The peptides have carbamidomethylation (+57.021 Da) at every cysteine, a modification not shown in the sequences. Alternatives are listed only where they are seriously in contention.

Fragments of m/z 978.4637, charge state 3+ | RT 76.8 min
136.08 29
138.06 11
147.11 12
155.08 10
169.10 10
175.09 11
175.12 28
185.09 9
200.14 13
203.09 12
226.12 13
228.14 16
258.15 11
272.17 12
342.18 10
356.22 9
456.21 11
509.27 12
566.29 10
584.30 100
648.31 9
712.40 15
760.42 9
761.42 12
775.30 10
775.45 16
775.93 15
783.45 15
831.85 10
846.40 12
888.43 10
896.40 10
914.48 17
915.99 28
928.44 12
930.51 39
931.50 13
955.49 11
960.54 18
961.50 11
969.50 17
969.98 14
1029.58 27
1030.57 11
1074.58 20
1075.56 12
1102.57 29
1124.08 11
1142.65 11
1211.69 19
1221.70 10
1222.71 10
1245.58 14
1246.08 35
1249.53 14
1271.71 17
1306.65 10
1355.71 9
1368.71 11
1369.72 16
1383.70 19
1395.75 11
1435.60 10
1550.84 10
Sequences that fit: {"AMEEMN[Deamidated]GKDLEGENIEIVFAKPPDQK": "favoured, 75%"}
Measured neutral mass: 2932.369 Da
Fragment annotation: [(584.30, "y5"), (930.51, "y8"), (1029.58, "y9"), (1271.71, "y11"), (712.40, "y6"), (783.45, "y7"), (1249.53, "b11"), (147.11, "y1"), (203.09, "b2"), (1142.65, "y10"), (955.49, "y17-NH3^2"), (258.15, "y2-NH3"), (175.09, "a2"), (775.30, "b14^2"), (1435.60, "b13"), (831.85, "b15^2"), (566.29, "y5-H2O"), (356.22, "int(IEI)")]

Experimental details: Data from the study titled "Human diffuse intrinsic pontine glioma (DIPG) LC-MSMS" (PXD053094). In terms of species, the sample is from Homo sapiens. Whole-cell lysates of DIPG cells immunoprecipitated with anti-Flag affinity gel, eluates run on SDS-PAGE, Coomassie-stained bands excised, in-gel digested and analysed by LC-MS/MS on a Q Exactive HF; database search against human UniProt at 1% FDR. Digestion enzyme: trypsin. Which instrument and fragmentation? Q Exactive HF and HCD.